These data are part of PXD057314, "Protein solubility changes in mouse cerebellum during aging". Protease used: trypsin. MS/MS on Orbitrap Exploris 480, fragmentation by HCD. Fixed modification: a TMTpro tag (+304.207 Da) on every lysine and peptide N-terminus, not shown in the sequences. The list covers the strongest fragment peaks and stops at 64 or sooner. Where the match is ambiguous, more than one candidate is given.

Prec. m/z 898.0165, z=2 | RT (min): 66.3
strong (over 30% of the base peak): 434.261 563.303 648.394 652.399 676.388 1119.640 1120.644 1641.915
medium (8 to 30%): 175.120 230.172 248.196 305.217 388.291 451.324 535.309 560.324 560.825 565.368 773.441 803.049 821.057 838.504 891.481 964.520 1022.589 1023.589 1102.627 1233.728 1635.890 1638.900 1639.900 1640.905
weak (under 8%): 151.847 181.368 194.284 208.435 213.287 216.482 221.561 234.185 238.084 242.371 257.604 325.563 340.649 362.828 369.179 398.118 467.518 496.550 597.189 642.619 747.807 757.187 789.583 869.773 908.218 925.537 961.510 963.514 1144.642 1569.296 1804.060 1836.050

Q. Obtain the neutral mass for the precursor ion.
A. The neutral mass is 1794.018 Da, from (m/z − 1.00728) × 2.

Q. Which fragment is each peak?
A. 305.217 = cleaved tag, 369.179 = PPSS internal, 434.261 = b_1, 451.324 = y_1, 535.309 = a_2, 560.324 = y_8^2+, 563.303 = b_2, 565.368 = y_2, 648.394 = a_3, 652.399 = y_3, 676.388 = b_3, 773.441 = b_4, 838.504 = y_5, 925.537 = y_6, 1022.589 = y_7, 1023.589 = y_7 iso1, 1119.640 = y_8

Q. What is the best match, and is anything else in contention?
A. EELPPSSVSNK, probability 0.99

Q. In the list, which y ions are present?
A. y1, y2, y3, y5, y6, y7 and y8.

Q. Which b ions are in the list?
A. b1, b2, b3 and b4.

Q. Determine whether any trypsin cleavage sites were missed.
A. None present.